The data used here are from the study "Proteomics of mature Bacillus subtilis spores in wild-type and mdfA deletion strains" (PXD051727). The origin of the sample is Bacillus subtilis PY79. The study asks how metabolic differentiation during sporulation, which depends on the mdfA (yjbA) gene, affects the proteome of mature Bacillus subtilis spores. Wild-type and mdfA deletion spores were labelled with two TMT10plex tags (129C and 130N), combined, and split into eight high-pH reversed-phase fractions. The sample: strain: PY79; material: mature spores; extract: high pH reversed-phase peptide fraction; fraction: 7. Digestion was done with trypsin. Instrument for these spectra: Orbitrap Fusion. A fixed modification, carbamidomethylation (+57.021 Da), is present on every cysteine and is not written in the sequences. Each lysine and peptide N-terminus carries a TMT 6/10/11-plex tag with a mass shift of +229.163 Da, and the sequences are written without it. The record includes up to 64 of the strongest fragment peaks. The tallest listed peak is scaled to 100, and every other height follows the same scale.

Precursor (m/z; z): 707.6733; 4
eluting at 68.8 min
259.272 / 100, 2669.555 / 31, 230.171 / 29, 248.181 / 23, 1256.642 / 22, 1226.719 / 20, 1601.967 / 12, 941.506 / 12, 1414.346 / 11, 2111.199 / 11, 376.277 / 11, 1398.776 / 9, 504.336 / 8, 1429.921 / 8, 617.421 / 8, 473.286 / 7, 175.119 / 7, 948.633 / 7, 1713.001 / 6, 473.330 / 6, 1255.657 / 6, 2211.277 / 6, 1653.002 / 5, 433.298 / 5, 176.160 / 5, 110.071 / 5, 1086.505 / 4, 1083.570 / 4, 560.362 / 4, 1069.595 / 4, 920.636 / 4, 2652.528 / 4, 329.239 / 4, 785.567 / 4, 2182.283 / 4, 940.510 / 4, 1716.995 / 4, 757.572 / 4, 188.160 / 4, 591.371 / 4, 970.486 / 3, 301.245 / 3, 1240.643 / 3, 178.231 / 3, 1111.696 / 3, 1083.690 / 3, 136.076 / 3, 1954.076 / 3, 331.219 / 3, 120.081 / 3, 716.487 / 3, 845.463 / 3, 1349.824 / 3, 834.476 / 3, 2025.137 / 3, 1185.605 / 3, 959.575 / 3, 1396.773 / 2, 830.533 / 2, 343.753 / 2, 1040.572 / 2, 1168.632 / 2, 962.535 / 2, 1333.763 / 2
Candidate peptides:
1. VKVYYN(+0.98)GDIKENVLAGK | near certain
Molecular formula: C119[13C]16H219N25[15N]4O35
Monoisotopic mass: 2826.6667 Da
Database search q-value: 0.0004
Organism: Bacillus subtilis
Precursor neutral mass: 2826.664 Da
Order taken from the database: G7-D8, I9-K10
Explained peaks: Imm-Y 136.076, tag ion 230.171, a1 301.245, b1 329.239, b2^2 343.753, y1 376.277, y2 433.298, y3 504.336, y4 617.421, y5 716.487, a3 757.572, b3 785.567, y6 830.533, a4 920.636, b4 948.633, y7 959.575, b5 1111.696, b6 1226.719, b8 1398.776, p^2 1414.346, y9 1429.921, y11 1601.967, y12 1716.995, b13 2211.277